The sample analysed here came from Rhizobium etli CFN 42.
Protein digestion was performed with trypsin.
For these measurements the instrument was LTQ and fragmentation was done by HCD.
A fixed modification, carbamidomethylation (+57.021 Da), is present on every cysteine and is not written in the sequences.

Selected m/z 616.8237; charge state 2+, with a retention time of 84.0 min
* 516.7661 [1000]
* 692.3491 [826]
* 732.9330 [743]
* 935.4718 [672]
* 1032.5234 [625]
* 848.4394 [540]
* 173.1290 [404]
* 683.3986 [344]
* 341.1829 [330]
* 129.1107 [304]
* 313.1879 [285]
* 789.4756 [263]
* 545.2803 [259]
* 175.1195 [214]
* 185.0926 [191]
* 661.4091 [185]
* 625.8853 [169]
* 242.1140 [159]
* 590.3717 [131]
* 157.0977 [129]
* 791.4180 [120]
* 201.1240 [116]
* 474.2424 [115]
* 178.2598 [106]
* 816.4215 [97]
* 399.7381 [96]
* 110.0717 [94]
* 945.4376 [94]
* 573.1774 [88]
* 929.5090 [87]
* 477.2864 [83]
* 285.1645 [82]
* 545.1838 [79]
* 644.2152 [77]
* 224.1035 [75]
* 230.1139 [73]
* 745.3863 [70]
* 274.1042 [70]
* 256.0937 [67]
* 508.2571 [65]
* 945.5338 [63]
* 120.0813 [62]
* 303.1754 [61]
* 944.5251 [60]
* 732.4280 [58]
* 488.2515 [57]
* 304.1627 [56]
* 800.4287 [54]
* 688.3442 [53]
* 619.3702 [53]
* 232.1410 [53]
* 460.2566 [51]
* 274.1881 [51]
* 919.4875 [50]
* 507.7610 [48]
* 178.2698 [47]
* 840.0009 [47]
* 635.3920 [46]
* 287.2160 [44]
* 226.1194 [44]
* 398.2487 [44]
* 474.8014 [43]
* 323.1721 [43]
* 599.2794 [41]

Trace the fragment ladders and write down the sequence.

Taking the precursor at m/z 616.8237 with its charge of 2+, we get a neutral mass of 1231.633 Da.

Reading from the C-terminal end, the y series starts at water plus a proton (19.018):
y1 175.1195: +156.1017 = R
y2 232.1410: +57.0215 = G
y4 474.2424: +242.1014 = maybe N + Q; order not shown
y5 545.2803: +71.0379 = A
y6 692.3491: +147.0688 = F
y7 791.4180: +99.0689 = V
y8 848.4394: +57.0214 = G
y9 935.4718: +87.0324 = S
y10 1032.5234: +97.0516 = P
From the final y ion to the full peptide (MH+): 200.12 = maybe L/I + S, or T + V; order not shown

Partial sequence: <gap 200.12>PSGVFA<gap 242.1014>GR.

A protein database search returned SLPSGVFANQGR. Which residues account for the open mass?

The gap of 200.12 is SL, calculated 200.116.
The gap of 242.1014 is NQ, calculated 242.102.
Calculated mass 1231.631 Da; observed 1231.633 Da.

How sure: near certain
Fragment assignments: 175.1195 = y1; 232.1410 = y2; 474.2424 = y4; 545.2803 = y5; 692.3491 = y6; 791.4180 = y7; 848.4394 = y8; 935.4718 = y9; 1032.5234 = y10; 516.7661 = y10^2+; 201.1240 = b2; 507.7610 = y10-18^2+; 508.2571 = y10-17^2+; 173.1290 = a2; 157.0977 = internal GV; 185.0926 = internal PS; 224.1035 = internal PSG-18; 242.1140 = internal PSG; 341.1829 = internal PSGV; 488.2515 = internal PSGVF; 120.0813 = immonium F